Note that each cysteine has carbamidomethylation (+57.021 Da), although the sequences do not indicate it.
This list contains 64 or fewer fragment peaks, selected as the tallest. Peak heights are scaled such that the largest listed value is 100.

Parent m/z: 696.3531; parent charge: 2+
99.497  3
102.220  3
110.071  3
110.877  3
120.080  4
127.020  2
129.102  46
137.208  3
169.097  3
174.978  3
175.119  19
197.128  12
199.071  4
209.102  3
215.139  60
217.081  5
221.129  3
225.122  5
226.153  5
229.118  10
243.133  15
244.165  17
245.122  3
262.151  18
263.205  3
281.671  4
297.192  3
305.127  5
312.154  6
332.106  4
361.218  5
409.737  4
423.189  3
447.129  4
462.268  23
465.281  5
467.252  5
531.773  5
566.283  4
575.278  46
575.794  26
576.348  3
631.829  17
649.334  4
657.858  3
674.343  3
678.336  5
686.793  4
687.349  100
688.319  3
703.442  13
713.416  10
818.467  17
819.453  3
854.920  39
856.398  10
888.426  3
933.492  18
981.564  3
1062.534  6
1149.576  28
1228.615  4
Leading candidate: ELSEDDKLTVSR
Estimated probability: 99%
Modified residues: none | Mass error: -1.7 ppm | Share of listed intensity explained: 55% | Cleavages seen: 10 of 11 | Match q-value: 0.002 | Protein match: ATP synthase subunit beta (PSYICH_LOCUS10510, A0A9P0GE64) | Protein positions: 435-446 | Precursor neutral mass: 1390.692 Da | Peptide ends: one end was not made by the enzyme | Residues whose order the peaks leave open: K7-L8
Marked peaks: 687.349 [prec-H2O 2+], 215.139 [a2], 1149.576 [y10], 462.268 [y4], 175.119 [y1], 933.492 [y8], 262.151 [y2], 631.829 [y11 2+], 818.467 [y7], 243.133 [b2], 703.442 [y6], 1062.534 [y9], 312.154 [b3-H2O], 217.081 [internal-SE], 467.252 [y8 2+], 361.218 [y3], 531.773 [y9 2+], 225.122 [b2-H2O], 332.106 [internal-SED], 566.283 [y10-H2O 2+], 199.071 [internal-SE-H2O], 409.737 [y7 2+], 245.122 [y2-NH3]

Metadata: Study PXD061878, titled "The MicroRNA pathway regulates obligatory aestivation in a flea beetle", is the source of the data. Derived from Psylliodes chrysocephalus. Recorded for this sample: material: whole body, adult females (pool of 4). Peptides were produced with trypsin as the protease. Mass spectrometer: Q Exactive. Fragmentation method: HCD.